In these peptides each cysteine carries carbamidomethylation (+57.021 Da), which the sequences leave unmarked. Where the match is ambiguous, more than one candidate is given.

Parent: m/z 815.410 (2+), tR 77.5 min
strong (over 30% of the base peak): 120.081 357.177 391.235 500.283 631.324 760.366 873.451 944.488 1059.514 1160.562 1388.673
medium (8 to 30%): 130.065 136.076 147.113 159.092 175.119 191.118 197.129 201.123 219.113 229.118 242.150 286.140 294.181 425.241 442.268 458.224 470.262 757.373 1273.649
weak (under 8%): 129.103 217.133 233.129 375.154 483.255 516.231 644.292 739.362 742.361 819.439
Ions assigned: 175.119 -> y1 +R; 500.283 -> y4 +PLD; 631.324 -> y5 +M; 760.366 -> y6 +E; 873.451 -> y7 +I; 944.488 -> y8 +A; 1059.514 -> y9 +D; 1160.562 -> y10 +T; 1273.649 -> y11 +L; 1388.673 -> y12 +D; 242.150 -> b3 +GAI; 357.177 -> b4 +D; 470.262 -> b5 +L; 757.373 -> b8 +TDA; 483.255 -> y4-NH3; 742.361 -> y6-H2O; 739.362 -> b8-H2O; 442.268 -> a5; 201.123 -> ID-CO internal; 229.118 -> ID internal
First choice: GAIDLTDAIEMPLDR (prob. 99%)
PTMs: none; Elemental formula: C69H116N18O25S; Calculated monoisotopic mass: 1628.8080 Da; Precursor neutral mass: 1628.805 Da; Residues the ladder does not order: G1-I3, P12-D14

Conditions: Species sampled: Segatella baroniae B14. Conditions of this sample: strain: B14; material: cells; medium: M2-B. Digestion was done with trypsin. Acquired on Q Exactive HF with HCD.